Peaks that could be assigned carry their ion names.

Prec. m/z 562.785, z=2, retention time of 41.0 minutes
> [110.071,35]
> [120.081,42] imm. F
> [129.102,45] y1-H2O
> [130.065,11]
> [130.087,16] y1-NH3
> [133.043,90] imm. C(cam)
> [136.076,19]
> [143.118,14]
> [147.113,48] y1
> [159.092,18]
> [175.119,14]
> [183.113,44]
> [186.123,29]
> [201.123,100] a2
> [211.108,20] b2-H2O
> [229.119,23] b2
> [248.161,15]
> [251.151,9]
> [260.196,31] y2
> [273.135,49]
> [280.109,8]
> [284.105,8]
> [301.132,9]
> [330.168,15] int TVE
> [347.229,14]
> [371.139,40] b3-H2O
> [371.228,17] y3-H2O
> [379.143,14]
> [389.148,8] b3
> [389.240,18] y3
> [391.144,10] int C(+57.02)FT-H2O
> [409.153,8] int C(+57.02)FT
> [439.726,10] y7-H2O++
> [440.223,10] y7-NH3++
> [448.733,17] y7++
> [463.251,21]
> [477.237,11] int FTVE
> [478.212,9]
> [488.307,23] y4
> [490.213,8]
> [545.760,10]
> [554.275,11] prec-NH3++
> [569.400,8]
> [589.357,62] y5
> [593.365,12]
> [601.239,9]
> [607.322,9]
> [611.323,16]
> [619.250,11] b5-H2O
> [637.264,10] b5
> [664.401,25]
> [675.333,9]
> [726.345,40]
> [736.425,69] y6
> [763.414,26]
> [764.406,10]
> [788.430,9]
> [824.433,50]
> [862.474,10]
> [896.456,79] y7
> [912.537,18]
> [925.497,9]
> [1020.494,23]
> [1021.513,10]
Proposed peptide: EVC(+57.02)FTVEIK 99%
PTMs: carbamidomethylation on C3 | Molecular formula: C50H81N11O16S | Calculated mass: 1123.5583 Da | Cleavages seen: 7 of 8
Likely interfering peptide: NWC(+57.02)AFVVTK, 2+, precursor 562.78. Ions: y2 248.161 | b2 301.132 | y3 347.229 | y5 593.365 | y6 664.401 | y7 824.433

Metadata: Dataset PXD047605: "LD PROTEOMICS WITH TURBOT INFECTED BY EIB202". Derived from Scophthalmus maximus. Sample details: material: liver lipid droplets; time: 48 hours post-injection; treatment: PBS injection (control). The peptides result from digestion with trypsin. Fragmentation by HCD; spectra measured on Q Exactive HF.